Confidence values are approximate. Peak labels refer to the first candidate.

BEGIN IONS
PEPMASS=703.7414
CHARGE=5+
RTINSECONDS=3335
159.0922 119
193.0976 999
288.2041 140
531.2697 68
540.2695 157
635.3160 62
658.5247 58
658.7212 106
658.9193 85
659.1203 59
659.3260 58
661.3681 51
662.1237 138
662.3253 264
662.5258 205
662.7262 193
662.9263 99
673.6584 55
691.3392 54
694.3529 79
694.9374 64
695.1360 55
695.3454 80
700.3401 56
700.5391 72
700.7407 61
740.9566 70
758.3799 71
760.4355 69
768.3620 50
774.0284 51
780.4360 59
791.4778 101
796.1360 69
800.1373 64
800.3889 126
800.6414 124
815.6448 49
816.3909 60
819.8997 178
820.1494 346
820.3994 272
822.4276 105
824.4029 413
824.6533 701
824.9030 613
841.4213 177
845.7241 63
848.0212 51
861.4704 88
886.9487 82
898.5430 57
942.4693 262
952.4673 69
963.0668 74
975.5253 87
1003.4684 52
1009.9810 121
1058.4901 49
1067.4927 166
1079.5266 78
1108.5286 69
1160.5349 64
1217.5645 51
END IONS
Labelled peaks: 193.0976 (a1), 824.4029 (y6-NH3), 942.4693 (y7), 841.4213 (y6), 1067.4927 (y16^2), 540.2695 (y8^2), 288.2041 (y2), 1009.9810 (y15^2), 159.0922 (Imm-W), 822.4276 (y12^2), 886.9487 (y13^2), 694.3529 (y5), 1079.5266 (y8), 700.5391 (precursor-NH3^5 iso1), 758.3799 (y11^2), 952.4673 (y14^2), 1160.5349 (y17^2), 845.7241 (y19^3), 635.3160 (y14^3), 700.7407 (precursor-NH3^5 iso2), 700.3401 (precursor-NH3^5), 673.6584 (y15^3), 1217.5645 (y18^2), 774.0284 (y17^3), 1058.4901 (y16-H2O^2)
Possible identities:
1) [Carbamidomethyl]-YPIEHGIITNWDDMEKIWHHTFYNELR [0.45]
2) YPIEH[Carbamidomethyl]GIITNWDDMEKIWHHTFYNELR [0.15]
3) YPIE[Carbamidomethyl]HGIITNWDDMEKIWHHTFYNELR [0.10]
4) none of these [0.30]
Positional isomers that this scan does not fully resolve.

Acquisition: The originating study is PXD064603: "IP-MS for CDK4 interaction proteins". Source species: Homo sapiens. Flag immunoprecipitation-mass spectrometry was used to find proteins that interact with CDK4, seeking deubiquitinases that control CDK4 stability. HEK-293T cells were transfected with Flag-tagged CDK4 or an empty Flag vector and the anti-Flag pull-downs were compared. Experimental condition: strain: HEK-293T; material: cells; genotype: Flag empty vector; treatment: anti-Flag immunoprecipitation; time: 48 h after transfection; extract: Flag M2-agarose pull-down, SDS-PAGE. Digestion: trypsin. Recorded with HCD fragmentation (instrument: Orbitrap Fusion Lumos).